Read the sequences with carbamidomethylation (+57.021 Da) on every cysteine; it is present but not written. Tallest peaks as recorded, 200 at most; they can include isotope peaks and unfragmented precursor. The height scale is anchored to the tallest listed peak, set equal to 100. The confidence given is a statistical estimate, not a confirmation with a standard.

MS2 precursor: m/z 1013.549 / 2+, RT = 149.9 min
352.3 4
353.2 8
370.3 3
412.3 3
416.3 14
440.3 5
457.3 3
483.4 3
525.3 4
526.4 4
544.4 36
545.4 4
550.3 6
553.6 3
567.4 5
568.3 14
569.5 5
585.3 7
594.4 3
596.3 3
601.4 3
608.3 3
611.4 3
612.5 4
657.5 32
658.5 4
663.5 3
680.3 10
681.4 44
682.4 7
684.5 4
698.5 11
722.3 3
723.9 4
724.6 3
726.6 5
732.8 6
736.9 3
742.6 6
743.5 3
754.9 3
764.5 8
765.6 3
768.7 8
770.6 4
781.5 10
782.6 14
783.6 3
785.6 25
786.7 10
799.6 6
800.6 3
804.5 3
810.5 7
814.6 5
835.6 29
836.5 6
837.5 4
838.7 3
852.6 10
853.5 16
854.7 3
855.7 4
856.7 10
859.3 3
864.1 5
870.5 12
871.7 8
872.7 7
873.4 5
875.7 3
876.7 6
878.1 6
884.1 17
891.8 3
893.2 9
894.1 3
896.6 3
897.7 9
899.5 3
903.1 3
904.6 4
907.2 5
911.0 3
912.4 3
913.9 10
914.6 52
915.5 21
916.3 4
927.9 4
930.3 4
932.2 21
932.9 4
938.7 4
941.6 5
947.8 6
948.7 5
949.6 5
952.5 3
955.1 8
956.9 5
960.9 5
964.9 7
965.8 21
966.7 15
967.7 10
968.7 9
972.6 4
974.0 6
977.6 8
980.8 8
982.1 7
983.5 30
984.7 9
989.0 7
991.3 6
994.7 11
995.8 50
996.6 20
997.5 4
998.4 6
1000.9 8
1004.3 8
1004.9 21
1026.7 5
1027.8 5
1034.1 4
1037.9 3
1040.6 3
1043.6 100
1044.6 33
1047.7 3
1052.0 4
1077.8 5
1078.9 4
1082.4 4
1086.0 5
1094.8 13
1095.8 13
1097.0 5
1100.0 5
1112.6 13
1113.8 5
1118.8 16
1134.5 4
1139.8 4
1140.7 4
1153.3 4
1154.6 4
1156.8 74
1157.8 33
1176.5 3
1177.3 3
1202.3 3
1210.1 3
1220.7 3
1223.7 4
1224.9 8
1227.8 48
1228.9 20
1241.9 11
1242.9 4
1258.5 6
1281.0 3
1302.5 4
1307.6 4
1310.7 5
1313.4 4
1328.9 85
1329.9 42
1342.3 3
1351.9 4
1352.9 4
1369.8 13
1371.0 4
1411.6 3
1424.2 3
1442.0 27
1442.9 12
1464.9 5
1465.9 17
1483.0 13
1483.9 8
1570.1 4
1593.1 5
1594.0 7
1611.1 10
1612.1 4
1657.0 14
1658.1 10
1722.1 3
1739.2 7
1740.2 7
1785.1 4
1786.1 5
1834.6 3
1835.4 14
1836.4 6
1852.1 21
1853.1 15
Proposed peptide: QIQSQITALEEQLQQIR
Confidence: 99%
Mods: none | Elemental formula: C86H148N26O30 | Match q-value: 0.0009 | Precursor neutral mass: 2025.083 Da | Peptide ends: one end was not made by the enzyme | Order taken from the database: Q1-I2, Q15-I16
Annotated peaks: y3 +QIR = 416.3, y4 +Q = 544.4, y5 +L = 657.5, y6 +Q = 785.6, y7 +E = 914.6, y8 +E = 1043.6, y9 +L = 1156.8, y10 +A = 1227.8, y11 +T = 1328.9, y12 +I = 1442.0, y14 +SQ = 1657.0, y15 +Q = 1785.1, y15^2 = 893.2, b3 +QIQ = 370.3, b4 +S = 457.3, b5 +Q = 585.3, b6 +I = 698.5, b7 +T = 799.6, b8 +A = 870.5, b10 +LE = 1112.6, b11 +E = 1241.9, b12 +Q = 1369.8, b13 +L = 1483.0, b14 +Q = 1611.1, b16 +QI = 1852.1, y7-H2O = 896.6, y8-NH3 = 1026.7, b3-H2O = 352.3, b3-NH3 = 353.2, b4-NH3 = 440.3, b5-H2O = 567.4, b5-NH3 = 568.3, b6-NH3 = 681.4, b7-H2O = 781.5, b7-NH3 = 782.6, b8-H2O = 852.6, b8-NH3 = 853.5, b10-H2O = 1094.8, b11-H2O = 1223.7, b13-H2O = 1464.9, b13-NH3 = 1465.9, precursor-H2O^2 = 1004.9, y4 13C = 545.4, b5-NH3 13C = 569.5, y5 13C = 658.5, b6-NH3 13C = 682.4, b7-NH3 13C = 783.6, y6 13C = 786.7, b7 13C = 800.6, b8-NH3 13C = 854.7, y7 13C = 915.5, y8 13C = 1044.6, b10 13C = 1113.8, y9 13C = 1157.8, y10 13C = 1228.9, b11 13C = 1242.9, y11 13C = 1329.9, b12 13C = 1371.0, y12 13C = 1442.9, b13 13C = 1483.9, b14 13C = 1612.1, y14 13C = 1658.1, y15 13C = 1786.1, b16 13C = 1853.1

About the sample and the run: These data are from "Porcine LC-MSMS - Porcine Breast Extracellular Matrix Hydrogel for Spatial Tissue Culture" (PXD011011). Taxon: Sus scrofa domesticus. Proteomic characterisation of the extracellular matrix extracted from decellularised porcine breast fatty tissue, used to make hydrogels and porous scaffolds for spatial culture of human breast cells. Decellularisation with detergents (conventional method versus a modified method) was followed by protein extraction with a urea/thiourea gradient and LC-MS/MS identification. The peptides result from digestion with trypsin. Recorded on LTQ Orbitrap Elite. Fragments were measured at unit resolution, so match them within 0.5 m/z.